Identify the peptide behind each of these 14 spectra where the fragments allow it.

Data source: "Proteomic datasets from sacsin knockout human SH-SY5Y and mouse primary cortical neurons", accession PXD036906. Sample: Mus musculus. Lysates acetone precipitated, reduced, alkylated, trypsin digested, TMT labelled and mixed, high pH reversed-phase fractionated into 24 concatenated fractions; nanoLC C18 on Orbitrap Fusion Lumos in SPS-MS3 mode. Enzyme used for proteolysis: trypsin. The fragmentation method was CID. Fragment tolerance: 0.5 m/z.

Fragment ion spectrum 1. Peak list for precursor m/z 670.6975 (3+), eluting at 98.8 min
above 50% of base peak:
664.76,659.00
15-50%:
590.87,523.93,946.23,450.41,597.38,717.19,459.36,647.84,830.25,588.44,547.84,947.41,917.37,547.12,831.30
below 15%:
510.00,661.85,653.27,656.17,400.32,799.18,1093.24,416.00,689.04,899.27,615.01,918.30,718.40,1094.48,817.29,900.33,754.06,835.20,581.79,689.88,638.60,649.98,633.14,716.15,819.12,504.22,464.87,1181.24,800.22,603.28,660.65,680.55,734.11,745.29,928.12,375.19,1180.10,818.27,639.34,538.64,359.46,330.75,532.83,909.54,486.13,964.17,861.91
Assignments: nothing assigned
Top candidate: no reliable match

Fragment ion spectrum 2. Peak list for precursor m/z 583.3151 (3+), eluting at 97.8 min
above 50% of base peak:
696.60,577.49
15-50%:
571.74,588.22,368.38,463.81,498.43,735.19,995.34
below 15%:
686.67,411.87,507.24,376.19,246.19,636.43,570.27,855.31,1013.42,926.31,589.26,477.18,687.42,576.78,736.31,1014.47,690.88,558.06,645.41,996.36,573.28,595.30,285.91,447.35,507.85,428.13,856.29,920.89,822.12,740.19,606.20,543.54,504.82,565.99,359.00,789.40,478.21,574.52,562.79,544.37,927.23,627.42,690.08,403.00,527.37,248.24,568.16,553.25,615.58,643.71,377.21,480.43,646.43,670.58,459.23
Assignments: nothing assigned
Top candidate: no peptide assigned

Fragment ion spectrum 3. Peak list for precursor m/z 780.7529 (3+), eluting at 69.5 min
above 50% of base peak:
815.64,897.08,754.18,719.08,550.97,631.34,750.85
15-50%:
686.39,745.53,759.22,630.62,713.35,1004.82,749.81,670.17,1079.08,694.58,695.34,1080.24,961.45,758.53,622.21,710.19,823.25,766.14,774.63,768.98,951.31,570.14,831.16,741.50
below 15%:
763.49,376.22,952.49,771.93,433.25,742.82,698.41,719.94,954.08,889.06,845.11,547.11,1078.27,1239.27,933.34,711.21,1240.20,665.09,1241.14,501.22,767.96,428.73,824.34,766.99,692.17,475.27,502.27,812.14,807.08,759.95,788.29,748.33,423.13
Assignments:
376.22 y(1)
433.25 y(2)
570.14 y(3)
698.41 y(4)
423.13 y(5)(2+)
501.22 y(7)(2+)
550.97 y(8)(2+)
630.62 y(9)(2+)
748.33 b(12)(2+)
Top candidate: [+229.1629]-IDLGTTYSC[+57.0215]VGVFQHGK[+229.1629]
Est. probability: 0.98
Error: +0.8 ppm; Backbone bonds with an ion: 8 of 16; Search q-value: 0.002

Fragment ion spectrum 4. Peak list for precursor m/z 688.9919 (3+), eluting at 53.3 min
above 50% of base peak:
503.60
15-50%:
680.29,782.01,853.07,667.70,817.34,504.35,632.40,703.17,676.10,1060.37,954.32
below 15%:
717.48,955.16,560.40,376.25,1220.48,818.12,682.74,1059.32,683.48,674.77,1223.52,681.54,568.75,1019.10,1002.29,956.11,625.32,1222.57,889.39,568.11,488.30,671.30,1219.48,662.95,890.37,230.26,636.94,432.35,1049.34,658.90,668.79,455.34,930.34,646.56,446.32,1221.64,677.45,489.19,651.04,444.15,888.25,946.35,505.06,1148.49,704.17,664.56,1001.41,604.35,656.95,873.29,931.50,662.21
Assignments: nothing assigned
Top candidate: none found

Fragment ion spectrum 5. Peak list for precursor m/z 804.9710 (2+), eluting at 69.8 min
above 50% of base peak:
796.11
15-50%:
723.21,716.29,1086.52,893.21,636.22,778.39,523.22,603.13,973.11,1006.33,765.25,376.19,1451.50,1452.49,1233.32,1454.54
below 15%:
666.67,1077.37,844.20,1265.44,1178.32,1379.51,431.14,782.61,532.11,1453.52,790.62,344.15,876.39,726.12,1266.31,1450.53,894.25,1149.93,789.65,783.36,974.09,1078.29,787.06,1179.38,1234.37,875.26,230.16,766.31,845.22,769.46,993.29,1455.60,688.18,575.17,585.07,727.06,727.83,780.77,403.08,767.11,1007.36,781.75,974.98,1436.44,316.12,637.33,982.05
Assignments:
376.19 y(1)
523.22 y(2)
636.22 y(3)
765.25 y(4)
893.21 y(5)
1006.33 y(6)
1077.37 y(7)
1178.32 y(8)
1265.44 y(9)
344.15 b(1)
431.14 b(2)
532.11 b(3)
603.13 b(4)
716.29 b(5)
844.20 b(6)
973.11 b(7)
1086.52 b(8)
1233.32 b(9)
875.26 y(5)-H2O
876.39 y(5)-NH3
585.07 b(4)-H2O
316.12 a(1)
403.08 a(2)
575.17 a(4)
688.18 a(5)
796.11 precursor-H2O(2+)
637.33 y(3) M+1
766.31 y(4) M+1
845.22 b(6) M+1
894.25 y(5) M+1
974.09 b(7) M+1
1007.36 y(6) M+1
1078.29 y(7) M+1
1179.38 y(8) M+1
1234.37 b(9) M+1
1266.31 y(9) M+1
Top candidate: [+229.1629]-NSTAIQELFK[+229.1629]
Est. probability: 0.99
Error: -0.9 ppm; Backbone bonds with an ion: 9 of 9; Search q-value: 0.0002

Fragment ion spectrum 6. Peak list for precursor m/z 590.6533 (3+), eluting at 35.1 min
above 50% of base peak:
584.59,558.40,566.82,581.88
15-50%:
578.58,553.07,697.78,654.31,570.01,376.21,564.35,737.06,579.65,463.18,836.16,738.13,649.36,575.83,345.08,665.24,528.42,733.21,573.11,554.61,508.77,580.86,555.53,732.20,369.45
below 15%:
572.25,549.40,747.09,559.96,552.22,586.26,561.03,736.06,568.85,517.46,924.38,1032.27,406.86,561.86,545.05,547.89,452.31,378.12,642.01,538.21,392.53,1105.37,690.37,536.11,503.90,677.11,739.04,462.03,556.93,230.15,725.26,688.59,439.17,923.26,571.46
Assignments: nothing assigned
Top candidate: unknown

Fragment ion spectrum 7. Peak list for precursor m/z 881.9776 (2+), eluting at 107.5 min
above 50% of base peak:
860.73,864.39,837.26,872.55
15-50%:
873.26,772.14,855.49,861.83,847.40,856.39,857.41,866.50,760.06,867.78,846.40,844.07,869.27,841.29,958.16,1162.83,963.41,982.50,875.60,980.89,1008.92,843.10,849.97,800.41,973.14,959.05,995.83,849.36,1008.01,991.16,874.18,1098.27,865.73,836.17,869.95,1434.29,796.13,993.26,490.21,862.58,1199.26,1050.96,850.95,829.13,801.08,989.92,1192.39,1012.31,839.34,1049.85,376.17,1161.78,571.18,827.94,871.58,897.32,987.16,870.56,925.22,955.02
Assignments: nothing assigned
Top candidate: no confident match

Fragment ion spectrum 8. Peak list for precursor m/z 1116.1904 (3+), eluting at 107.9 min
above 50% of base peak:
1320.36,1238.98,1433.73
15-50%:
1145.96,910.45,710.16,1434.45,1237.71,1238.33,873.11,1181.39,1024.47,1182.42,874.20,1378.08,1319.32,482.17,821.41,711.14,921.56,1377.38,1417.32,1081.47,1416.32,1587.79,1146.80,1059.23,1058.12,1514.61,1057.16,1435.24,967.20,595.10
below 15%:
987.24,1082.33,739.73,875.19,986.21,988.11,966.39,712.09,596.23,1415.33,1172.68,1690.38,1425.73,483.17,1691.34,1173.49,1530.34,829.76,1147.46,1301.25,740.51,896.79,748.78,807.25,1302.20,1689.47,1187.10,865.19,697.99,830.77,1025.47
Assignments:
482.17 y(3)
595.10 y(4)
710.16 y(5)
873.11 y(6)
986.21 y(7)
1057.16 y(8)
1415.33 y(11)
1320.36 y(21)(2+)
697.99 b(10)(2+)
748.78 b(11)(2+)
829.76 b(12)(2+)
966.39 b(14)(2+)
1024.47 b(15)(2+)
1081.47 b(16)(2+)
1145.96 b(17)(2+)
1181.39 b(18)(2+)
1237.71 b(19)(2+)
1319.32 b(20)(2+)
483.17 y(3) M+1
711.14 y(5) M+1
Top candidate: [+229.1629]-VHQLVENTDETYC[+57.0215]IDNEALYDIC[+57.0215]FR
Est. probability: 0.99
Error: +0.3 ppm; Backbone bonds with an ion: 13 of 24; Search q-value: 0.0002

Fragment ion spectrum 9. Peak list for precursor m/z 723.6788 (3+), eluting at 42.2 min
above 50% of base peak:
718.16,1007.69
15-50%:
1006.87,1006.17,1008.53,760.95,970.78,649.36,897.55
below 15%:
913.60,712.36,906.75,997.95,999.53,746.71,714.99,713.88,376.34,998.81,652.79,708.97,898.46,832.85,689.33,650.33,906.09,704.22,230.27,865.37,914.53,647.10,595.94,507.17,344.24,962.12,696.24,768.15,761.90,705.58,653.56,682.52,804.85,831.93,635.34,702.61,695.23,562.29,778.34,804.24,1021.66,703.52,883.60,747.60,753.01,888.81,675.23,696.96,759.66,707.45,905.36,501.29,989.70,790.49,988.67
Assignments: nothing assigned
Top candidate: unassigned

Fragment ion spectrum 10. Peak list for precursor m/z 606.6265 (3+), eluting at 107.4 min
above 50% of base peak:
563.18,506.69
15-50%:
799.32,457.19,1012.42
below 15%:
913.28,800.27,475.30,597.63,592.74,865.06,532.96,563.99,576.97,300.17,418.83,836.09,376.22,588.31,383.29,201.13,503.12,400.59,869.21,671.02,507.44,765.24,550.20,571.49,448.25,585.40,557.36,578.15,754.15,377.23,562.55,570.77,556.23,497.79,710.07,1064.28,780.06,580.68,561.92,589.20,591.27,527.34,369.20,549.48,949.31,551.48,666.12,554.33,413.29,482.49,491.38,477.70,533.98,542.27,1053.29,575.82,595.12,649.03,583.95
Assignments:
754.15 y(6)
869.21 y(7)
503.12 b(2)
765.24 b(4)
532.96 b(7)(2+)
671.02 b(9)(2+)
799.32 b(11)(2+)
865.06 b(12)(2+)
475.30 b(6)(2+) or a(2)
597.63 b(8)-H2O(2+) or b(8)-NH3(2+)
Top candidate: [+229.1629]-LC[+57.0215]YVALDFEQEMA
Est. probability: 0.90
Error: -0.1 ppm; Backbone bonds with an ion: 7 of 12; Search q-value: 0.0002

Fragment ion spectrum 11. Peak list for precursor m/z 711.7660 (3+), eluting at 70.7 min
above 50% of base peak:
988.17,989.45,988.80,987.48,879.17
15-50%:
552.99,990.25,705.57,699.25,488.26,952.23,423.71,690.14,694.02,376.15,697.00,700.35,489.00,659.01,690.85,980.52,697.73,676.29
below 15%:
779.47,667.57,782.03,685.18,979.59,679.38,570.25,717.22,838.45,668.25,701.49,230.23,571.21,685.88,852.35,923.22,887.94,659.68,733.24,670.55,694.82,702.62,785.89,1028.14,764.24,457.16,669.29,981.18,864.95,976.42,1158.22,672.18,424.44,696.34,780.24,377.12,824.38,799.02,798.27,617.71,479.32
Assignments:
376.15 y(1)
488.26 y(4)(2+)
552.99 y(5)(2+)
617.71 y(6)(2+)
668.25 y(7)(2+)
782.03 y(9)(2+)
838.45 y(10)(2+)
457.16 b(3)
699.25 b(5)
798.27 b(6)
879.17 b(12)(2+)
570.25 b(4) or b(9)-H2O(2+)
705.57 precursor-H2O(3+)
377.12 y(1) M+1
Top candidate: [+229.1629]-GGLIEVTEEELK[+229.1629]K[+229.1629] at M+1
Est. probability: 0.99
Backbone bonds with an ion: 8 of 12; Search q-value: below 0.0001

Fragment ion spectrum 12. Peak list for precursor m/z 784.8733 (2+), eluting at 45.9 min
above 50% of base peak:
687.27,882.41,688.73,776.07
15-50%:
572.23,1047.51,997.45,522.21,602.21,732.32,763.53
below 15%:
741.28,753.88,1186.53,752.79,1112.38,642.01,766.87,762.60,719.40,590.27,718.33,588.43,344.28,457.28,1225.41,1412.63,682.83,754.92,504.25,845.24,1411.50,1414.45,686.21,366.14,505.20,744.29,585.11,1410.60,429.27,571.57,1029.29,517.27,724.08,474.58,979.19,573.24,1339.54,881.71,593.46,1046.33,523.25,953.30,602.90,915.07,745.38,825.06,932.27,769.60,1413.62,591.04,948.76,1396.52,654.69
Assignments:
366.14 y(3)
522.21 y(4)
882.41 y(8)
997.45 y(9)
1112.38 y(10)
344.28 b(1)
457.28 b(2)
572.23 b(3)
687.27 b(4)
744.29 b(5)
1047.51 b(8)
602.21 b(9)(2+)
732.32 b(11)(2+)
504.25 y(4)-H2O
1186.53 b(9)-NH3
429.27 a(2)
776.07 precursor-H2O(2+)
523.25 y(4) M+1
573.24 b(3) M+1
Top candidate: [+229.1629]-NIDDGTSDRPYS
Est. probability: 0.99
Error: +0.2 ppm; Backbone bonds with an ion: 8 of 11; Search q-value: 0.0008

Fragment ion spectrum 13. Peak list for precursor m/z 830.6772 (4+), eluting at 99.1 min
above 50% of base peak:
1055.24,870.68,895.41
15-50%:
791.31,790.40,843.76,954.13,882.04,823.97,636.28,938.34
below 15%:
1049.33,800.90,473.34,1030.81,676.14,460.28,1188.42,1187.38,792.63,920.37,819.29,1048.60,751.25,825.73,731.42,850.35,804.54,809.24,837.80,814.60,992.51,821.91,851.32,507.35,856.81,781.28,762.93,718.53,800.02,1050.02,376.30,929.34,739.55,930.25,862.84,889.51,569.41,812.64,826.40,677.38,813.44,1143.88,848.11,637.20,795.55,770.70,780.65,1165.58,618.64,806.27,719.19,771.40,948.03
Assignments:
507.35 y(2)
636.28 y(3)
751.25 y(4)
850.35 y(5)
1165.58 y(7)
790.40 y(9)(2+)
848.11 y(10)(2+)
800.90 y(14)(3+)
843.76 y(15)(3+)
882.04 y(16)(3+)
954.13 y(18)(3+)
460.28 b(2)
676.14 b(4)
791.31 b(5)
870.68 b(11)(2+)
823.97 b(15)(3+)
895.41 b(17)(3+)
938.34 b(18)(3+)
637.20 y(3) M+1
Top candidate: [+229.1629]-DDTDDEIAK[+229.1629]YDGK[+229.1629]WEVDEMK[+229.1629] at M+1
Est. probability: 0.99
Backbone bonds with an ion: 11 of 19; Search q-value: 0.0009

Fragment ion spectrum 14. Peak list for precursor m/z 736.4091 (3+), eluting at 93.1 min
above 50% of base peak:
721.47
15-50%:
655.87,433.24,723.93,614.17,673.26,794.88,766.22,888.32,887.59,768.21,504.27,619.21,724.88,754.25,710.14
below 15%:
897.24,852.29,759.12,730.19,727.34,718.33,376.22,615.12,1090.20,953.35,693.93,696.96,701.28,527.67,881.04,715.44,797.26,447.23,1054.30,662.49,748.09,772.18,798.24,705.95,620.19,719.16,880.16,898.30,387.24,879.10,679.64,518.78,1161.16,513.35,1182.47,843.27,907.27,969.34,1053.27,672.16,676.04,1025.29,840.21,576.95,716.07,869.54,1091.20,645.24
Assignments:
376.22 y(1)
447.23 y(2)
619.21 y(3)
766.22 y(4)
897.24 y(5)
1025.29 y(6)
797.26 y(11)(2+)
614.17 b(4)
840.21 b(6)
953.35 b(7)
527.67 b(8)(2+)
1182.47 b(9)
655.87 b(10)(2+)
721.47 b(11)(2+)
794.88 b(12)(2+)
730.19 precursor-H2O(3+)
615.12 b(4) M+1
620.19 y(3) M+1
898.30 y(5) M+1
Top candidate: [+229.1629]-ALTVPELTQQMFD[+57.0215]AK[+229.1629]
Est. probability: 0.65
Other possibilities: something else, probability 0.35